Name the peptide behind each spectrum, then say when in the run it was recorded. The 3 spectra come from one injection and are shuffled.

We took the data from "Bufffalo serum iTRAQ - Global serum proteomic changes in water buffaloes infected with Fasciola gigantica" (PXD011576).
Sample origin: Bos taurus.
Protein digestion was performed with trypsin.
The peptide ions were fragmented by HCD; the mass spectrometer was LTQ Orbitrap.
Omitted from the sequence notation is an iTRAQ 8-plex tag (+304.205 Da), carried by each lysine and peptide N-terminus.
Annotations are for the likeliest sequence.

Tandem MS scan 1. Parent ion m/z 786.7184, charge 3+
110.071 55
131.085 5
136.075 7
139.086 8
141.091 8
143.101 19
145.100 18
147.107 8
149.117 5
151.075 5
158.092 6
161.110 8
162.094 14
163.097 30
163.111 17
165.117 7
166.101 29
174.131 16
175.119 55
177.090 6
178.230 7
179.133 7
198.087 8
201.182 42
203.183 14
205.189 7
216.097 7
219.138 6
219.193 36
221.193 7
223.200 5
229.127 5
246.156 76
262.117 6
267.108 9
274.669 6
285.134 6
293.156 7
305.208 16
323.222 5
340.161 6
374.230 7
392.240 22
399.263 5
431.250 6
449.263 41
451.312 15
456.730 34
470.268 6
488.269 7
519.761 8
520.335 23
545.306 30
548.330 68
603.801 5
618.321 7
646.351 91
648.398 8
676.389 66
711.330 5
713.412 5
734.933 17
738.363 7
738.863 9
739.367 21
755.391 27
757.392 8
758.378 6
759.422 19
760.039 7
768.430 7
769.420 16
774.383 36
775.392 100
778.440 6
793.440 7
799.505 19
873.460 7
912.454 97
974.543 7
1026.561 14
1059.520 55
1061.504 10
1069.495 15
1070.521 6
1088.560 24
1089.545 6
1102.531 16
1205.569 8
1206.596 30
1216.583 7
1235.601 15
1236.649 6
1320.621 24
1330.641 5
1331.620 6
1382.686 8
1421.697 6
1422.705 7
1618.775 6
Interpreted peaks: y1 +R = 175.119 | y2 +A = 246.156 | y5 +GLE = 545.306 | y6 +T = 646.351 | y7 +E = 775.392 | y8 +H = 912.454 | y8²⁺ = 456.730 | y9 +F = 1059.520 | y10 +F = 1206.596 | y10²⁺ = 603.801 | y11 +N = 1320.621 | y12 +T = 1421.697 | y12²⁺ = 711.330 | b1 +S = 392.240 | b2 +G = 449.263 | b3 +V = 548.330 | b4 +Q = 676.389 | y1-NH3 = 158.092 | y2-NH3 = 229.127 | y4-H2O = 470.268 | y7-H2O = 757.392 | y7-NH3 = 758.378 | b2-H2O = 431.250 | b8-CH4SO = 1088.560 | a3 = 520.335 | a4 = 648.398 | int NT-H2O = 198.087 | int NT = 216.097 | int NF = 262.117 | int HE = 267.108 | int FH = 285.134 | H immonium = 110.071 | y12+i = 1422.705
Sequences that fit:
* SGVQM[Oxidation]NTNFFHETGLEAR: 0.99
Recorded at 44.2 min

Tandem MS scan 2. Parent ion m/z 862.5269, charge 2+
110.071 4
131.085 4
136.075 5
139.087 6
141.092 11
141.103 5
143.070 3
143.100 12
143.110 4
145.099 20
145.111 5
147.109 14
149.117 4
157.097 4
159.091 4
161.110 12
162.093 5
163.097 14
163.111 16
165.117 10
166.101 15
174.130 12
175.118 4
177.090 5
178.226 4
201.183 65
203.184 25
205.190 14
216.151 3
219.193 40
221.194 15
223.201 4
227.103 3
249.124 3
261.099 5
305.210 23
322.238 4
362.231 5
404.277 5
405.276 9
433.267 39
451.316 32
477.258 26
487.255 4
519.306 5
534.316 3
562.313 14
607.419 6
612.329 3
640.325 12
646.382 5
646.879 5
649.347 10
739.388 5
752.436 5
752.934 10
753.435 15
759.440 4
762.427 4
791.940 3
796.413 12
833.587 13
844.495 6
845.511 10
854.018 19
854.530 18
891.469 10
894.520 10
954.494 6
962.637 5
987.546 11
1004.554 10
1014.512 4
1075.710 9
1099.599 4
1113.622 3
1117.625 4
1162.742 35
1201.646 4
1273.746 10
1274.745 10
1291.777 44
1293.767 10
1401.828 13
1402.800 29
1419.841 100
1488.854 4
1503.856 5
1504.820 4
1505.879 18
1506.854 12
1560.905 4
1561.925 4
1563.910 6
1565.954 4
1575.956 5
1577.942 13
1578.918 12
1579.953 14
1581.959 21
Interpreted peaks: y1 +K = 451.316 | y2 +R = 607.419 | y4 +LI = 833.587 | y5 +E = 962.637 | y6 +L = 1075.710 | y7 +S = 1162.742 | y8 +E = 1291.777 | b1 +Q = 433.267 | b2 +E = 562.313 | b3 +S = 649.347 | b4 +L = 762.427 | b5 +E = 891.469 | b6 +L = 1004.554 | b7 +I = 1117.625 | b8 +R = 1273.746 | y8-NH3 = 1274.745 | a1 = 405.276 | a2 = 534.316 | precursor-NH3²⁺ = 854.018 | intact tag = 305.210
Sequences that fit:
* QESLELIRK: 0.99
Recorded at 41.1 min

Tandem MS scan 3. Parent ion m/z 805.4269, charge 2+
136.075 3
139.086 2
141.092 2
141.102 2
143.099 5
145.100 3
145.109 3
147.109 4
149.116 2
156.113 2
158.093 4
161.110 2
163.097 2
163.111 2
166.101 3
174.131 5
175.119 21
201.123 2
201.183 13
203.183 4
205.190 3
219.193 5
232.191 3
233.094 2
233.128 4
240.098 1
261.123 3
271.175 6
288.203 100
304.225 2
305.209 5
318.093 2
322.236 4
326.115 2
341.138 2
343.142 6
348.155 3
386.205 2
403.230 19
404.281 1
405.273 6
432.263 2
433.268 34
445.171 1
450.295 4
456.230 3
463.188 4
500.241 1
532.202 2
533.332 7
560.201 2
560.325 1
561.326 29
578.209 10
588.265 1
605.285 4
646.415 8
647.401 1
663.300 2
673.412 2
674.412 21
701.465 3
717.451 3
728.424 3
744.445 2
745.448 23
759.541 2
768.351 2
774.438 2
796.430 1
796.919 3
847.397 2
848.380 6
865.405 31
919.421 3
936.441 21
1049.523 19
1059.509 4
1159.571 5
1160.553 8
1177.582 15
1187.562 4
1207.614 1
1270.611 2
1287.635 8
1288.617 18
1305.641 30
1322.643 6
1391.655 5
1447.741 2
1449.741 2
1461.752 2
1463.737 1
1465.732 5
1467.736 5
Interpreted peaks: y1 +R = 175.119 | y2 +L = 288.203 | y3 +D = 403.230 | y5 +SD = 605.285 | y6 +Y = 768.351 | y7 +P = 865.405 | y8 +A = 936.441 | y9 +L = 1049.523 | y10 +Q = 1177.582 | b1 +Q = 433.268 | b2 +Q = 561.326 | b3 +L = 674.412 | b4 +A = 745.448 | b8 = 1207.614 | b9 +D = 1322.643 | y1-NH3 = 158.093 | y2-NH3 = 271.175 | y3-NH3 = 386.205 | y4-H2O = 500.241 | y5-NH3 = 588.265 | y7-H2O = 847.397 | y7-NH3 = 848.380 | y8-NH3 = 919.421 | y10-H2O = 1159.571 | y10-NH3 = 1160.553 | b4-NH3 = 728.424 | a1 = 405.273 | a2 = 533.332 | a3 = 646.415 | a4 = 717.451 | precursor-H2O²⁺ = 796.430 | precursor-NH3²⁺ = 796.919 | int PY-CO = 233.128 | int PY = 261.123 | int SDD = 318.093 | int PYS = 348.155 | int PYSDD = 578.209 | Y immonium = 136.075
Sequences that fit:
* QQLAPYSDDLR: 0.99
Recorded at 36.5 min